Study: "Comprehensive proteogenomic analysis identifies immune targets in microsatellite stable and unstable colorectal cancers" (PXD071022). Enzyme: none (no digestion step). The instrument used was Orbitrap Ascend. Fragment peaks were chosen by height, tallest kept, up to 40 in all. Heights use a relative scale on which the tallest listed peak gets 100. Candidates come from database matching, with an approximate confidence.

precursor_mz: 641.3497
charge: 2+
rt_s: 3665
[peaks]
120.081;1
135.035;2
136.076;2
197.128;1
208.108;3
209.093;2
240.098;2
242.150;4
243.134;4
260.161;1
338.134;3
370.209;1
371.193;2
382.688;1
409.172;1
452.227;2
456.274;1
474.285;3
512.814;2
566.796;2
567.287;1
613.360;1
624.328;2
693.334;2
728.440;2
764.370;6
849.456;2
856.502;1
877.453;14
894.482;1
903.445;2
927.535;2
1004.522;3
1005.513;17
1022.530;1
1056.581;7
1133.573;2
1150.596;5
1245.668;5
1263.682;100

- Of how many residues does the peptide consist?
  11 residues long.

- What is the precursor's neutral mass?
  Take the m/z, subtract 1.00728, multiply what remains by 2, and you get 1280.685 Da.

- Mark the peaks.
  b2-H2O: 208.11
b2-NH3: 209.09
y2-H2O: 242.15
y2-NH3: 243.13
y2: 260.16
b3-NH3: 338.13
y3-H2O: 370.21
y3-NH3: 371.19
b7-NH3++: 382.69
b4-NH3: 409.17
b10-H2O++: 566.80
b10-NH3++: 567.29
b6-NH3: 693.33
y6: 728.44
b7-NH3: 764.37
y7: 856.50
b8-NH3: 877.45
b8: 894.48
y8: 927.54
b9-H2O: 1004.52
b9-NH3: 1005.51
b9: 1022.53
y9: 1056.58
b10-NH3: 1133.57
b10: 1150.60

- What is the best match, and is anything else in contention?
  QPEAQRALQQL
Match probability: 99%

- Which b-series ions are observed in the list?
  b8, b9 and b10.

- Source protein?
  Twinfilin-2 (TWF2, Q6IBS0), residues 183 to 193.

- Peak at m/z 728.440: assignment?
  The peak at m/z 728.440 belongs to y6, i.e. the last 6 residues (RALQQL), charge 1+.

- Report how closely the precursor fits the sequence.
  The m/z should be 641.3491 in theory, so the error is +0.9 ppm.